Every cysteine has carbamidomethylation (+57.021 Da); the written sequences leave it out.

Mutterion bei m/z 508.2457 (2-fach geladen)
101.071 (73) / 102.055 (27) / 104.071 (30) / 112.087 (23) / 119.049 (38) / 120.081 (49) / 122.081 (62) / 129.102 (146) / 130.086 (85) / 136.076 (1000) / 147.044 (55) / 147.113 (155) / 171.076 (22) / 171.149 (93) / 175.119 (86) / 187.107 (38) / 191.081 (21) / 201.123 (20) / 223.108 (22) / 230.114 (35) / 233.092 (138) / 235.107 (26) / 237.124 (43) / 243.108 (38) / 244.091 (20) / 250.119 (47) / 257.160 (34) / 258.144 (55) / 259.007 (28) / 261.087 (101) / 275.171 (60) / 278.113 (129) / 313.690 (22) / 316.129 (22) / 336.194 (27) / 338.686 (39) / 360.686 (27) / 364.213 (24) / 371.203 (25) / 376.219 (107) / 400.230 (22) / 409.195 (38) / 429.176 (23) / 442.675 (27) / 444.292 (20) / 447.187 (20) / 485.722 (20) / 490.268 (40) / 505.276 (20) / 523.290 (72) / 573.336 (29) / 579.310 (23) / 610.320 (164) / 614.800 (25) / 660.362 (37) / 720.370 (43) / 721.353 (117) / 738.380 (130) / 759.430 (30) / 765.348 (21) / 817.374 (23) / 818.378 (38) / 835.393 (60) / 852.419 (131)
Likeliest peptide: YNQSFTQK [near certain, 99%]
PTMs: none; Elemental formula: C45H66N12O15; Bond coverage: 7 of 7; Measured neutral mass: 1014.477 Da
What each peak is: imm Q (101.071) | imm F (120.081) | y1-H2O (129.102) | y1-NH3 (130.086) | imm Y (136.076) | y1 (147.113) | internal-TQ (230.114) | internal-SF (235.107) | internal-NQ (243.108) | a2 (250.119) | y2-H2O (257.160) | y2-NH3 (258.144) | b2-NH3 (261.087) | y2 (275.171) | b2 (278.113) | y6-H2O^2+ (360.686) | y3 (376.219) | y4-H2O (505.276) | y4 (523.290) | y5 (610.320) | y6-H2O (720.370) | y6-NH3 (721.353) | y6 (738.380) | y7-NH3 (835.393) | y7 (852.419)

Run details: The sample was sourced from Marchantia polymorpha. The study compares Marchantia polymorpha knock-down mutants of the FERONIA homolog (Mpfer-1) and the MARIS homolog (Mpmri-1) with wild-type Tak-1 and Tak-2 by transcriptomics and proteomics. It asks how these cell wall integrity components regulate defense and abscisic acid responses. Sample details: run type: fraction series; material: thallus with rhizoids; pooled conditions: Tak-1, Tak-2, Mpfer-1, Mpmri-1; extract: strong cation exchange fractionation; fraction: SCX fraction 6. Digested with trypsin. Mass spectrometer: Q Exactive Plus. Fragmentation method: HCD.